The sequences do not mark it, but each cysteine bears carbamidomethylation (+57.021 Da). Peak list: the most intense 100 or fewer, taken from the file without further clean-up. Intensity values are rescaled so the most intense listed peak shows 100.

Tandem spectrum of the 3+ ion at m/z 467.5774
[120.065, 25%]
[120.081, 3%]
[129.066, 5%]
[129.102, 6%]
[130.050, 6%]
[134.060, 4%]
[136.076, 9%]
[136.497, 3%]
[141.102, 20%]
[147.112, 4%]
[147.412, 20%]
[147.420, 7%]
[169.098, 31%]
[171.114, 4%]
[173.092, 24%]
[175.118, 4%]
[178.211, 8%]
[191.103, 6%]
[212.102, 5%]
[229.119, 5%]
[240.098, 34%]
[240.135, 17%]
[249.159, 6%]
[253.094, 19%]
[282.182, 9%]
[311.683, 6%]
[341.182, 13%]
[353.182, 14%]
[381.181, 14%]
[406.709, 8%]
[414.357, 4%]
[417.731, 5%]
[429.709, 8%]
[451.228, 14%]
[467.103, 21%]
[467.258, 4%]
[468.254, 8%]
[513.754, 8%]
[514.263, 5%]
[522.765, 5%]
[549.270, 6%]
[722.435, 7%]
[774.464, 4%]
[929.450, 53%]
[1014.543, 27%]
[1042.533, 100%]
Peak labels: 1042.533 -> b10 | 929.450 -> b9 | 169.098 -> internal-AP | 1014.543 -> a10 | 120.065 -> y1 | 173.092 -> y2-18 | 141.102 -> internal-AP-28 | 253.094 -> b2 | 240.135 -> internal-APA | 341.182 -> y4-18 | 282.182 -> internal-PAL | 429.709 -> b8^2 | 549.270 -> internal-PPDAPA | 191.103 -> y2
Putative peptide: HDKPPDAPALPAAT (99%)
Modifications: none; Elemental formula: C62H97N17O20; Organism: Trichoplusia ni; Order taken from the database: H1-D2, K3-P8, P11-A12

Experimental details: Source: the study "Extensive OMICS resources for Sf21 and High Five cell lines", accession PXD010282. Species listed for the study: Spodoptera frugiperda and Trichoplusia ni. Recorded for this sample: strain: High Five; material: cells; extract: tryptic peptides, high pH reversed-phase prefractionated; method: MaxQuant Andromeda peak list, HCD FTMS. Digestion of the proteins employed trypsin. Charge deconvolution was applied to those fragments whose charge was readable.